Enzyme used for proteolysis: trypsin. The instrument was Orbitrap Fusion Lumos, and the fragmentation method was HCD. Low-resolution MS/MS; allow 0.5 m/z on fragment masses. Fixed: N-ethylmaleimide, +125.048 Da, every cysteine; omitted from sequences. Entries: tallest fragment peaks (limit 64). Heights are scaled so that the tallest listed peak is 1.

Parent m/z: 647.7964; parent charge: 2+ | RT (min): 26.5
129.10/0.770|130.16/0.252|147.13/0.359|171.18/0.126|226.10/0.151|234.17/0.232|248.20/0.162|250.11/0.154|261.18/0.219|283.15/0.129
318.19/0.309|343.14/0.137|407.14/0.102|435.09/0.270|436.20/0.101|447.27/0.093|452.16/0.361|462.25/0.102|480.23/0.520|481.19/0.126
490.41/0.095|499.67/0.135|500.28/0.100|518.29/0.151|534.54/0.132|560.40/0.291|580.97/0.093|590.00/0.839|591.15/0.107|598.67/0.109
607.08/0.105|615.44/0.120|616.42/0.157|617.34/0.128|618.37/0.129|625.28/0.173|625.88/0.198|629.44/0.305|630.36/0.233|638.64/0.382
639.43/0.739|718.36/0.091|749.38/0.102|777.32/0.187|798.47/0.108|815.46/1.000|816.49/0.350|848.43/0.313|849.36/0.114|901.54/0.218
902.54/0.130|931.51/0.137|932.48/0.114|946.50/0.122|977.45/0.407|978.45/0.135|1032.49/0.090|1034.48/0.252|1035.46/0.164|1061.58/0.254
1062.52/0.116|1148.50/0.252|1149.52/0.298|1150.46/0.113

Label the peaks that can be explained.
147.13: y1 +K
261.18: y2 +N
318.19: y3 +G
447.27: y4 +E
518.29: y5 +A
718.36: y7 +SL
815.46: y8 +P
343.14: b2 +CN
480.23: b3 +H
777.32: b6 +PSL
848.43: b7 +A
977.45: b8 +E
1034.48: b9 +G
1148.50: b10 +N
129.10: y1-H2O
500.28: y5-H2O
798.47: y8-NH3
462.25: b3-H2O
452.16: a3
749.38: a6
638.64: prec-H2O++
481.19: b3 isotope
816.49: y8 isotope
849.36: b7 isotope
978.45: b8 isotope
1035.46: b9 isotope

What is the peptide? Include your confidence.
CNHPSLAEGNK - firm